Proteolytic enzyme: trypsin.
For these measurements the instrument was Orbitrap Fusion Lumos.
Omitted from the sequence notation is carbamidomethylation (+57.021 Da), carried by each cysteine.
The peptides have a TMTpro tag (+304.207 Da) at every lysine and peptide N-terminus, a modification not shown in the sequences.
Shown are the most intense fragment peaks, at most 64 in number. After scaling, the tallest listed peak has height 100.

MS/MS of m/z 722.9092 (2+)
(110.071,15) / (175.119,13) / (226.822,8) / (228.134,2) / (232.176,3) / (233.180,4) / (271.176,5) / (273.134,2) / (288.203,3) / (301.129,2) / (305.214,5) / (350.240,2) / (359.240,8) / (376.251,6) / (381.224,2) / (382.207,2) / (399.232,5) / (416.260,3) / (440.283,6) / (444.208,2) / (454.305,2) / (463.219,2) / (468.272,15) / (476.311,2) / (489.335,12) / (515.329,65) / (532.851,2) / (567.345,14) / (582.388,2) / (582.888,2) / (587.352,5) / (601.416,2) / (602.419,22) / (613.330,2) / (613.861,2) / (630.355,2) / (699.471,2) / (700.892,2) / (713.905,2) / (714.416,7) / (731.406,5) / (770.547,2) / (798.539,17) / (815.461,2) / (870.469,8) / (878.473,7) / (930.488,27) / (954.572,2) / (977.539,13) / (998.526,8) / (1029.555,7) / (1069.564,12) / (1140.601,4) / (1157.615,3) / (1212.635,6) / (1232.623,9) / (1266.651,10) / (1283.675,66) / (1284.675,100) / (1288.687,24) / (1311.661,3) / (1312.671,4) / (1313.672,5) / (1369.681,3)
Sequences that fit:
* YVFTDVQLR | secure, 99%
PTMs: only the fixed ones
Precursor error: -0.6 ppm
Cleavages seen: 8 of 8
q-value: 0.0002
Observed mass: 1443.804 Da
Order not fixed by the main ion series: none
Ion assignments:
175.119: y1
271.176: y2-NH3
288.203: y2
305.214: cleaved tag
399.232: y3-NH3
416.260: y3
440.283: a1
444.208: internal TDVQ
463.219: internal VFTD
468.272: b1
515.329: y4
567.345: b2
613.330: y5-NH3
630.355: y5
713.905: prec-H2O²⁺
714.416: b3
731.406: y6
815.461: b4
878.473: y7
930.488: b5
977.539: y8
1029.555: b6
1157.615: b7